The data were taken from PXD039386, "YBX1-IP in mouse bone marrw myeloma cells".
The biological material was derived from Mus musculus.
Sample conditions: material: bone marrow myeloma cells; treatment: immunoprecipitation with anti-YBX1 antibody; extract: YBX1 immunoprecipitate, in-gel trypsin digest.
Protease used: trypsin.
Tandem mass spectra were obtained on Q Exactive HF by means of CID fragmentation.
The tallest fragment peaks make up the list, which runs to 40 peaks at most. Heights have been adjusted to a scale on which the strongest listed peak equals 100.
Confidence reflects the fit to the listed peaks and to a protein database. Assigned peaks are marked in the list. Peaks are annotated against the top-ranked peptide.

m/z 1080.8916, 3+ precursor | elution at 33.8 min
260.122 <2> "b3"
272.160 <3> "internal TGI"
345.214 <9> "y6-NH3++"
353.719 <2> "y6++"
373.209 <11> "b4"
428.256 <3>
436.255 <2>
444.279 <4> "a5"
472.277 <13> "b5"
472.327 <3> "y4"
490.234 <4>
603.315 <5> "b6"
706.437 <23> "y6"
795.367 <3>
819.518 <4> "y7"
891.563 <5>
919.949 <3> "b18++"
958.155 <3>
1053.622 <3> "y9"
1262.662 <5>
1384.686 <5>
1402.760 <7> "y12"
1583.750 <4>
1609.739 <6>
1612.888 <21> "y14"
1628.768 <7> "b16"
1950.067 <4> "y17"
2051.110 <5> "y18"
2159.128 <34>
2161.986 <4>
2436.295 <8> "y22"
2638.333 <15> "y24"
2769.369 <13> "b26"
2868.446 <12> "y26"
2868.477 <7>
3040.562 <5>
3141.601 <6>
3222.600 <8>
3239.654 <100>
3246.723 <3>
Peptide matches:
#1 TTGIVMDSGD(+57.02)GVTHTVPIYEGYALPHAILR (0.20)
#2 TTGIVMD(+57.02)SGDGVTHTVPIYEGYALPHAILR (0.15)
Same sequence; the site is what is uncertain.
Neutral mass: 3239.653 Da